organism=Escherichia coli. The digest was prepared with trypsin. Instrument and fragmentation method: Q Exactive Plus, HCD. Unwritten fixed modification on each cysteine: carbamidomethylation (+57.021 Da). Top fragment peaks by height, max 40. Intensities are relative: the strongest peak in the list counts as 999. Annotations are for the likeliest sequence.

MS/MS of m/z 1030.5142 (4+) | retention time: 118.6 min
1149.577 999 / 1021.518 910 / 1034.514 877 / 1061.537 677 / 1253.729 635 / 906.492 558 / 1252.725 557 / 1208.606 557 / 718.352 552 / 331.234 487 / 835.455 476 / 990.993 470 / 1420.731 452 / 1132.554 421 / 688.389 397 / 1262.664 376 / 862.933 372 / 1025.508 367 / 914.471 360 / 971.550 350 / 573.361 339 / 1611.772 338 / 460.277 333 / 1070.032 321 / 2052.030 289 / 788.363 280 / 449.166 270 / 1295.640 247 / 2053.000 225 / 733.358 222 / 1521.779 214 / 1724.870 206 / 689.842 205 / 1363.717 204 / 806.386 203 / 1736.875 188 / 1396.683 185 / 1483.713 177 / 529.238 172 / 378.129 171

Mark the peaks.
331.234 = y3 +ALK, 460.277 = y4 +E, 573.361 = y5 +L, 688.389 = y6 +D, 835.455 = y7 +F, 906.492 = y8 +A, 1021.518 = y9 +D, 1149.577 = y10 +Q, 1262.664 = y11 +L, 1363.717 = y12 +T, 1420.731 = y13 +G, 1521.779 = y14 +T, 1736.875 = y17 +GGT, 1034.514 = y20++ +PSF, 1070.032 = y21++ +A, 378.129 = b3 +DFD, 449.166 = b4 +A, 718.352 = b6 +IR, 914.471 = b8 +PV, 1061.537 = b9 +F, 1208.606 = b10 +F, 1295.640 = b11 +S, 1396.683 = b12 +T, 1483.713 = b13 +S, 1611.772 = b14 +Q, 806.386 = b14++, 1724.870 = b15 +L, 862.933 = b15++, 990.993 = b18++ +GQA, 2052.030 = b19 +A, 1132.554 = y10-NH3, 1025.508 = y20-H2O++, 689.842 = b12-H2O++, 733.358 = b13-H2O++

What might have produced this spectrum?
DFDAIRPVFFSTSQLGQAAPSFGGTTGTLQDAFDLEALK
Probability correct: 99%
Not ruled out: -

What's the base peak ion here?
The peak at m/z 1149.577 is the ion y10, which here means the last 10 residues (QDAFDLEALK), charge 1+.